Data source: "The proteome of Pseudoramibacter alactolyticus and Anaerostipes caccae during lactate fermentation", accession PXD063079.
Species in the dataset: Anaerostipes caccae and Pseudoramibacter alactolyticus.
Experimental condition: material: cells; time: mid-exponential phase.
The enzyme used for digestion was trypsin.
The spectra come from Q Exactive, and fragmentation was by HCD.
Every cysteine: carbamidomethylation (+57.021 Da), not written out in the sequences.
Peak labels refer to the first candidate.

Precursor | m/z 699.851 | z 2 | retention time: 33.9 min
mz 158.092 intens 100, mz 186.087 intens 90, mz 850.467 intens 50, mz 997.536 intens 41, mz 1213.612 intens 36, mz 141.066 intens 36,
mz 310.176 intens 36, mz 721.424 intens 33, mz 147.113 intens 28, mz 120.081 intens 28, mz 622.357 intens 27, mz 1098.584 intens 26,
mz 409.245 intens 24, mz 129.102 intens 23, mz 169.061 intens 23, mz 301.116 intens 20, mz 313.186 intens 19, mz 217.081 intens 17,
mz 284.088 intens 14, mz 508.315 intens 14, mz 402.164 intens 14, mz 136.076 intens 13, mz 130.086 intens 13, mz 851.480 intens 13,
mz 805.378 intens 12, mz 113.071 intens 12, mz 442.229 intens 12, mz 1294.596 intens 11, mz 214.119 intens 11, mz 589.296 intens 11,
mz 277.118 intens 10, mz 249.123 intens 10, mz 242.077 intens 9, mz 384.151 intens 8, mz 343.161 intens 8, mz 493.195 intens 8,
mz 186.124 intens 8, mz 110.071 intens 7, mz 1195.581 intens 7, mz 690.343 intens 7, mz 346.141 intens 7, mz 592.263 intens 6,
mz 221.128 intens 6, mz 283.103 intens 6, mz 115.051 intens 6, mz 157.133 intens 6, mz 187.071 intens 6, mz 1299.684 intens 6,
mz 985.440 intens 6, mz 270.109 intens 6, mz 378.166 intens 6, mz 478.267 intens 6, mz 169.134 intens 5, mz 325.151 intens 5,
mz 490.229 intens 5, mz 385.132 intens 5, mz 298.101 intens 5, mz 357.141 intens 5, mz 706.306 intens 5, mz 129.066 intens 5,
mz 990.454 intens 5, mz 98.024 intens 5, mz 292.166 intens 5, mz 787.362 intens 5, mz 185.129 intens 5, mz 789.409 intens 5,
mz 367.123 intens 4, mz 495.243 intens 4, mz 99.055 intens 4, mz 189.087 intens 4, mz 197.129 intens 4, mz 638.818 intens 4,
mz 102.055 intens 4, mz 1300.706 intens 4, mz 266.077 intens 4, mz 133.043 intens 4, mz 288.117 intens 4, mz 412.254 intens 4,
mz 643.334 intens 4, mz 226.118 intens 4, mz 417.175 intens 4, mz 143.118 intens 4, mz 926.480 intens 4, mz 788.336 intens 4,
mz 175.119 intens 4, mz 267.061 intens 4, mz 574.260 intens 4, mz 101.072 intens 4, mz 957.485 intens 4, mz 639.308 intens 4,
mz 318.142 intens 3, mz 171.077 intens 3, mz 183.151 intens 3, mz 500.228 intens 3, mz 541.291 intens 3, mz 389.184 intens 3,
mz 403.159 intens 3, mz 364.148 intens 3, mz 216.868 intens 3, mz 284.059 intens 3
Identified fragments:
147.113	y1
310.176	y2
409.245	y3
508.315	y4
622.357	y5
721.424	y6
850.467	y7
997.536	y8
1098.584	y9
1213.612	y10
186.087	b2
301.116	b3
402.164	b4
990.454	b9
129.102	y1-H2O
130.086	y1-NH3
292.166	y2-H2O
169.061	b2-NH3
283.103	b3-H2O
284.088	b3-NH3
384.151	b4-H2O
385.132	b4-NH3
158.092	a2
186.124	VN-CO internal
187.071	AD internal
189.087	DT-CO internal
214.119	VN internal
217.081	DT internal
221.128	TF-CO internal
249.123	TF internal
270.109	ADT-H2O internal
277.118	FE internal
288.117	ADT internal
313.186	VNV internal
325.151	EVN-H2O internal
343.161	EVN internal
346.141	DTF-H2O internal
364.148	DTF internal
378.166	TFE internal
412.254	VNVV internal
442.229	EVNV internal
490.229	FEVN internal
493.195	DTFE internal
102.055	Imm-E
120.081	Imm-F
136.076	Imm-Y
Sequences that fit:
- NADTFEVNVVYK | 0.99
Mods: none
Calculated mass: 1397.6827 Da
Explained intensity: 73%
Cleavages seen: 10 of 11
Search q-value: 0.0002
Species: Anaerostipes caccae
Precursor neutral mass: 1397.687 Da
Residues whose order the peaks leave open: N1-A2